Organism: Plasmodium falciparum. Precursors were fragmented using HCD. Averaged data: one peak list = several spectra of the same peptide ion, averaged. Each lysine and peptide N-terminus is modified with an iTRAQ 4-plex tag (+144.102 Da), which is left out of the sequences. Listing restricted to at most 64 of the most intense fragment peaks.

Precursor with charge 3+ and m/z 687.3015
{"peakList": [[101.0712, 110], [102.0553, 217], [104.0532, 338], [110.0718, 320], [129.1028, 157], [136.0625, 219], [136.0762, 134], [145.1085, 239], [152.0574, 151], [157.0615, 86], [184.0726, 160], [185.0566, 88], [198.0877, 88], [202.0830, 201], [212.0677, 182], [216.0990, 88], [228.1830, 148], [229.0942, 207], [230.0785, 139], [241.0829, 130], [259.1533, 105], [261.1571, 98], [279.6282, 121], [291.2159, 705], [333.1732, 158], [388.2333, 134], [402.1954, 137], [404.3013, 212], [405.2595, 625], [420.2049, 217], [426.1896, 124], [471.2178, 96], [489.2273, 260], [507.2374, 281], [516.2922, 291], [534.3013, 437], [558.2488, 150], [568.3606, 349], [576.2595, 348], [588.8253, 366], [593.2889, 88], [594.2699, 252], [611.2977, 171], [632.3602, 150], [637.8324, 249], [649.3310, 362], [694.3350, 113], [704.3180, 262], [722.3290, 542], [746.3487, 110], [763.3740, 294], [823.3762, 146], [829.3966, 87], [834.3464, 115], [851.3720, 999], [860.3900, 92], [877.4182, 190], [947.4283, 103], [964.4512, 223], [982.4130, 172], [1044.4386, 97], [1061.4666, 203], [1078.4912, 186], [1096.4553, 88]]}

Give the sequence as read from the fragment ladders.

Precursor at m/z 687.3015 and 3+, hence neutral mass 2058.883 Da.

y ladder, read from the C-terminal end, beginning with water plus a proton (19.018):
y1 291.2159: +272.1981 = K(+144.10)
y2 405.2595: +114.0436 = N
y3 534.3013: +129.0418 = E
y4 649.3310: +115.0297 = D
y5 763.3740: +114.0430 = N
y6 877.4182: +114.0442 = N
y7 964.4512: +87.0330 = S
y8 1078.4912: +114.0400 = N
Delta (MH+ - last y): 981.40 = a gap that this step does not resolve

b ladder (N-terminus first), start = proton (1.007):
b2 333.1732: +332.1659 = a gap, perhaps G + M, or S + T, after taking off the terminal +144.10
b3 420.2049: +87.0317 = S
b4 507.2374: +87.0325 = S
b5 594.2699: +87.0325 = S
b6 722.3290: +128.0591 = Q
b7 851.3720: +129.0430 = E
b8 982.4130: +131.0410 = M
b9 1096.4553: +114.0423 = N

From these steps alone: [gap 332.1659]SSSQEMNSNNDENK.

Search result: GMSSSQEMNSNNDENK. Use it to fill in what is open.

[+144.1021]-GM accounts for the 332.1659 gap (calc. 332.164).
Peptide mass: 2058.883 Da (calculated).

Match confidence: high
Fragment assignments: imm. Q = 101.07, imm. E = 102.06, imm. M = 104.05, tag ion = 145.11, internal NS-H2O = 184.07, internal SQ-H2O = 198.09, internal NS = 202.08, internal SQ = 216.10, internal NN = 229.09, internal ND = 230.08, y1 = 291.22, b2 = 333.17, y2-NH3 = 388.23, b3-H2O = 402.20, y2 = 405.26, b3 = 420.20, b4-H2O = 489.23, b4 = 507.24, y3-H2O = 516.29, y3 = 534.30, b5-H2O = 576.26, b5 = 594.27, y4 = 649.33, a6 = 694.34, b6-H2O = 704.32, b6 = 722.33, y5-NH3 = 746.35, y5 = 763.37, a7 = 823.38, b7-NH3 = 834.35, b7 = 851.37, y6-NH3 = 860.39, y6 = 877.42, y7-NH3 = 947.43, y7 = 964.45, b8 = 982.41, y8-NH3 = 1061.47, y8 = 1078.49, b9 = 1096.46